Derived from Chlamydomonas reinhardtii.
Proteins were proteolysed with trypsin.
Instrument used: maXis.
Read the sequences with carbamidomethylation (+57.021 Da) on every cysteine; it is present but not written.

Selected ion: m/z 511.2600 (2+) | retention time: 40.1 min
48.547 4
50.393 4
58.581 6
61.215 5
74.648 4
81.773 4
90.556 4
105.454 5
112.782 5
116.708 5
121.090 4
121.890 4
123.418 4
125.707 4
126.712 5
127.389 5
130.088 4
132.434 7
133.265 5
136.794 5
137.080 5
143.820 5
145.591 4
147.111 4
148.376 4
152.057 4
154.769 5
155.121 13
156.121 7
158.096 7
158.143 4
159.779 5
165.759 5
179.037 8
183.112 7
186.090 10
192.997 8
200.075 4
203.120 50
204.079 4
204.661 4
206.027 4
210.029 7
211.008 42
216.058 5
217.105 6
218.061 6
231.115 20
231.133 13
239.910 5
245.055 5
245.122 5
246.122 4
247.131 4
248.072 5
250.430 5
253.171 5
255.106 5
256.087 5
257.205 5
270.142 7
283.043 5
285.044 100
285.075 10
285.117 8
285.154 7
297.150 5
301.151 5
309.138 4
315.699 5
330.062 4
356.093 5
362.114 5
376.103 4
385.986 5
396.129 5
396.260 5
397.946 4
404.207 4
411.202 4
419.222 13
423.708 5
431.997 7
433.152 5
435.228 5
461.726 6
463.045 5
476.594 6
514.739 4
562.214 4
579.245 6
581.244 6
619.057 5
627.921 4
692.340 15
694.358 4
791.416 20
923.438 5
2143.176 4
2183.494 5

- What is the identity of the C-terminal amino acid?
  Lysine, i.e. K.

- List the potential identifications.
  #1 VMVICSNAK [confident]

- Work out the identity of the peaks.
  y_1-17 130.088; y_1 147.111; a_2 203.120; b_2 231.115; y_4 419.222; y_8(2+) 461.726; y_5 579.245; y_6 692.340; y_7 791.416

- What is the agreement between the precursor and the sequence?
  That is an error of -4.1 ppm, since the calculated m/z is 511.2621.

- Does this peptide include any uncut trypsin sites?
  No, none.